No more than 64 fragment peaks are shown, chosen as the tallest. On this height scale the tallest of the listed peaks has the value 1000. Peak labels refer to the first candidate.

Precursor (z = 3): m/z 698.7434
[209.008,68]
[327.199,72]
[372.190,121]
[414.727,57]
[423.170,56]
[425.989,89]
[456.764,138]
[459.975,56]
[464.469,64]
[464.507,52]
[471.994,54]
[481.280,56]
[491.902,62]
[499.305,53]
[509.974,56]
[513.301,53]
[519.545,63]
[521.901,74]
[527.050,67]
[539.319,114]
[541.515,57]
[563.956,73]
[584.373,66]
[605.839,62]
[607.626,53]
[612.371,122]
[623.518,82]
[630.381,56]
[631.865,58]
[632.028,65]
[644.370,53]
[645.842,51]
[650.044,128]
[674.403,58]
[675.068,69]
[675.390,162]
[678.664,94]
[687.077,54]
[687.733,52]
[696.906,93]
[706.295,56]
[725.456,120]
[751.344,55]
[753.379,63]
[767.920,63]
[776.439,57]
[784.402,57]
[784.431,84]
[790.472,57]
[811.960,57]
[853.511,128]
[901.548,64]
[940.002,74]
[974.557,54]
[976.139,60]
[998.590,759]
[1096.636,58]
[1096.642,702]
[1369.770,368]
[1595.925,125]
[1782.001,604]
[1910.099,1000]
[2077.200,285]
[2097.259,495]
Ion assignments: 372.190 = int QKD | 481.280 = b5-18 | 584.373 = a6 | 612.371 = b6 | 674.403 = y6 | 675.068 = y18(3+) | 725.456 = b7 | 853.511 = b8 | 974.557 = b18(2+) | 998.590 = y9 | 1096.636 = b10 | 1369.770 = y12 | 1595.925 = y14 | 1782.001 = y16 | 1910.099 = y17
Hits: {"ALKGELIQKDPNLEALITK": "99%"}
PTMs: none; Elemental formula: C94H164N24O29; Error: -0.6 ppm; Matched intensity: 44%; From protein: DUF2059 domain-containing protein (BruAb1_1016, Q57DB8); Species: Brucella abortus

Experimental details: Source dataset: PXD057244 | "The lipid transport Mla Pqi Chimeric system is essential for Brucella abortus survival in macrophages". Species: Brucella abortus. Recorded for this sample: material: cell lysate; extract: Strep-tag affinity pull-down of MpcA (MagStrep XT beads). Proteolysis: trypsin. Spectra were acquired on timsTOF Pro.